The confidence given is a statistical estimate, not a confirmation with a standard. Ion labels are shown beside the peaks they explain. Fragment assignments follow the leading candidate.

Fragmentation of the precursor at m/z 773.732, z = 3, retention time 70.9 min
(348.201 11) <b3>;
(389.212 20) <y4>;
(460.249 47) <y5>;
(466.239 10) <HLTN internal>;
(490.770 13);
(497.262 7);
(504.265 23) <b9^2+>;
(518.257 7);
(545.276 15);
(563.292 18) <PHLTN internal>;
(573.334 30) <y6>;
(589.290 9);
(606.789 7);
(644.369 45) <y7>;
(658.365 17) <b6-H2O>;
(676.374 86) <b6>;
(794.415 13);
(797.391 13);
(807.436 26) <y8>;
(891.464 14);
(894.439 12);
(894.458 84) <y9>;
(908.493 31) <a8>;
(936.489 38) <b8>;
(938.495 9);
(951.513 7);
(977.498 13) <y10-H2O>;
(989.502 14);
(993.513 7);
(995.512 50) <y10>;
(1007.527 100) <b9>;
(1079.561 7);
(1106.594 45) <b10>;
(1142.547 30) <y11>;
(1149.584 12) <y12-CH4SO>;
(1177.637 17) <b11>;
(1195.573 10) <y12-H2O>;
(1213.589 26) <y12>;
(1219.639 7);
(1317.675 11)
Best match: LPHLTNPYAVAM(ox)TSYALANAGK 99%
Modified residues: oxidation on M12
Formula: C104H163N27O31S
Backbone bonds with an ion: 13 of 21

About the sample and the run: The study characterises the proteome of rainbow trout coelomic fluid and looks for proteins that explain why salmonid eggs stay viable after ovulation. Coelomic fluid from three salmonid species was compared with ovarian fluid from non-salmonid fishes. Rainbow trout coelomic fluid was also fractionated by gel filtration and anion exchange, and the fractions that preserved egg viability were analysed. enzyme=trypsin. Recorded on timsTOF Pro.